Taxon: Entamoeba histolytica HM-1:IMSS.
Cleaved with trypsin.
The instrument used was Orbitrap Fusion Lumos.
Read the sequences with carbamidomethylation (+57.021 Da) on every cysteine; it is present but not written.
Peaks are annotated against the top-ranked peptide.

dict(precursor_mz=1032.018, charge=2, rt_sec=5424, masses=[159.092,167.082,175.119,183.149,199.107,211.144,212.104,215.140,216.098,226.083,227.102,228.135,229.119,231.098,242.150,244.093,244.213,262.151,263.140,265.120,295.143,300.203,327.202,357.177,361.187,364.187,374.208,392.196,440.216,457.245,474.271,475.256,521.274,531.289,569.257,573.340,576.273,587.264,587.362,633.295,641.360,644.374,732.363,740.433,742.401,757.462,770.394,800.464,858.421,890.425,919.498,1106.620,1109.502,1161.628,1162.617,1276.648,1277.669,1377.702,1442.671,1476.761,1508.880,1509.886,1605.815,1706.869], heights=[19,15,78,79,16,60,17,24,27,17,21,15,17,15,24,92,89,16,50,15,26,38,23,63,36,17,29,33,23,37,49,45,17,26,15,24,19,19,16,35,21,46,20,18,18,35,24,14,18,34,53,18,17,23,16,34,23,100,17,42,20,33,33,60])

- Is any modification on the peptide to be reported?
  None to report.

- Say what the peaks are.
  175.119	y1+
216.098	a2+
226.083	b2-H2O+
244.093	b2+
357.177	b3+
440.216	b4-H2O+
531.289	y4+
569.257	b5-H2O+
587.264	b5+
644.374	y5+
919.498	y7+
1161.628	y9+
1276.648	y10+
1377.702	y11+
1476.761	y12+
1605.815	y13+
1706.869	y14+

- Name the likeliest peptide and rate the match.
  NEITEVTDEIFQLENLR
ID confidence: secure, 99%
Could also be: none

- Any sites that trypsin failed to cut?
  Missed cleavages: none.